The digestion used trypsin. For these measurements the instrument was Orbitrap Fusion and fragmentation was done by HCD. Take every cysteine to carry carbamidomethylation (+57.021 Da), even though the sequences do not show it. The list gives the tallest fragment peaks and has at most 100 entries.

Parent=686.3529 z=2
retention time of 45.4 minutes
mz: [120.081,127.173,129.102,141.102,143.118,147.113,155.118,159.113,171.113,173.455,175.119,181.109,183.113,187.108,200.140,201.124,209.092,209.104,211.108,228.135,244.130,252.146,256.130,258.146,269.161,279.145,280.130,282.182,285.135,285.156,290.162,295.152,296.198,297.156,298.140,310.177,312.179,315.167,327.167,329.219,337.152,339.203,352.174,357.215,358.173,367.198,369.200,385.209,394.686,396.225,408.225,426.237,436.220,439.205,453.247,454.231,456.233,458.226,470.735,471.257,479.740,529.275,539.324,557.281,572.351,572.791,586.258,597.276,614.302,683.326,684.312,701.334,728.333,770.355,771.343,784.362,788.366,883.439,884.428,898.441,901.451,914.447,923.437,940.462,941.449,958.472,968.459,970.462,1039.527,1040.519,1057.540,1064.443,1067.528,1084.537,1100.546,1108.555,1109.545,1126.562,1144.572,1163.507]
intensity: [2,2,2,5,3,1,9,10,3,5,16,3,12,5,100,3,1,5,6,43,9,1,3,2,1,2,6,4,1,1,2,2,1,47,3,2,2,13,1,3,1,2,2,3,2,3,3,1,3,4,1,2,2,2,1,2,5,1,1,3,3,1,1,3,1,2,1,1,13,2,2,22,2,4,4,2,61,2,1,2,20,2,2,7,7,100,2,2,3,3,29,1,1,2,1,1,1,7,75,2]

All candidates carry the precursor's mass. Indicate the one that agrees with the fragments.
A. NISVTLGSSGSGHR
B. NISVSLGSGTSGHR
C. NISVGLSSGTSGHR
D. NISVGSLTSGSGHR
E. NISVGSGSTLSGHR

C, which is NISVGLSSGTSGHR. Per candidate, the matched b and y ions number 12 for A, 16 for B, 19 for C, 15 for D and 14 for E.

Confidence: high, 99%
Labelled peaks: 143.118 internal GL-CO, 159.113 internal SV-CO, 171.113 internal GL, 175.119 y1, 183.113 internal IS-H2O, 187.108 internal SV, 200.140 a2, 201.124 internal IS, 211.108 b2-NH3, 228.135 b2, 244.130 internal SVG, 258.146 internal GLS, 295.152 y2-NH3, 297.156 b3-H2O, 298.140 b3-NH3, 312.179 y2, 315.167 b3, 352.174 y3-NH3, 357.215 internal ISVG, 369.200 y3, 394.686 y8++, 396.225 b4-H2O, 439.205 y4-NH3, 453.247 b5-H2O, 454.231 b5-NH3, 456.233 y4, 470.735 y10-H2O++, 471.257 b5, 479.740 y10++, 529.275 y11++, 557.281 y5, 572.791 y12++, 597.276 y6-NH3, 614.302 y6, 683.326 y7-H2O, 684.312 y7-NH3, 701.334 y7, 770.355 y8-H2O, 771.343 y8-NH3, 788.366 y8, 883.439 y9-H2O, 884.428 y9-NH3, 901.451 y9, 940.462 y10-H2O, 941.449 y10-NH3, 958.472 y10, 1039.527 y11-H2O, 1040.519 y11-NH3, 1057.540 y11, 1126.562 y12-H2O, 1144.572 y12